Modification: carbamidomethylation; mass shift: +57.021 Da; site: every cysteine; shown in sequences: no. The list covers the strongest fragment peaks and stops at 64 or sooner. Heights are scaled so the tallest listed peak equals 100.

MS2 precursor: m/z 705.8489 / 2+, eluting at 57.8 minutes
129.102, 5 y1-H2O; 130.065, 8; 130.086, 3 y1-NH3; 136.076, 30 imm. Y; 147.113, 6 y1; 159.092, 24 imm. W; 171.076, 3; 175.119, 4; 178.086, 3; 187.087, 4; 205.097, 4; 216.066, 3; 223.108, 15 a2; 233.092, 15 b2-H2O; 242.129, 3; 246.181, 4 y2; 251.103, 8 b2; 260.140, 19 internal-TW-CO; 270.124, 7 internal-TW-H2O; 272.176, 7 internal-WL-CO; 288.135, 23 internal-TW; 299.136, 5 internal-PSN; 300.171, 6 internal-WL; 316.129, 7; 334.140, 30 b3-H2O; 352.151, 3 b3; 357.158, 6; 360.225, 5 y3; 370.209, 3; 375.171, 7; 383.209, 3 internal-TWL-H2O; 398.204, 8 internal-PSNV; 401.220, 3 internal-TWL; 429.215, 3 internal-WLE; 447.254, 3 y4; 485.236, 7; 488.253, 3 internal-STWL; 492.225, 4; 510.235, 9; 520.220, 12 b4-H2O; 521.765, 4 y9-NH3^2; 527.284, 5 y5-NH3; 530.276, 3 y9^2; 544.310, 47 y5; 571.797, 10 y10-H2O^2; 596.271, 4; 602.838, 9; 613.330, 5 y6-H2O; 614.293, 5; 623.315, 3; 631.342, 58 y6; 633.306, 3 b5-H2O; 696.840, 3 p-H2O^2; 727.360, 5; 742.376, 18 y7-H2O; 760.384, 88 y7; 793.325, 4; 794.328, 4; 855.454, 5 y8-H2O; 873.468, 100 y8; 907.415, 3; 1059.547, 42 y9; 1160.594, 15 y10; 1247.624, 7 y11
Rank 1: YSTWLESPSNVK
Probability: 99%
Also possible: nothing close
PTMs: none | Chemical formula: C64H95N15O21 | Calculated monoisotopic mass: 1409.6827 Da | Precursor mass error: +0.4 ppm | Share of listed intensity explained: 85% | Backbone bonds with an ion: 11 of 11 | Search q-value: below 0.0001 | Neutral mass: 1409.683 Da | Order not fixed by the main ion series: none

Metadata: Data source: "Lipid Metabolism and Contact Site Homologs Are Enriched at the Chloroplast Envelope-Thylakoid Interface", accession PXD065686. Taxon: Lathyrus oleraceus. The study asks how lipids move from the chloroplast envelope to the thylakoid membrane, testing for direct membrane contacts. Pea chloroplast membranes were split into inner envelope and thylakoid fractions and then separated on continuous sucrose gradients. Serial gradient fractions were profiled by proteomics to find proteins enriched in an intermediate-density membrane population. The sample: material: chloroplast membrane fraction; extract: sucrose gradient membrane fraction, in-gel tryptic digest. Protease: trypsin. The data come from Orbitrap Eclipse.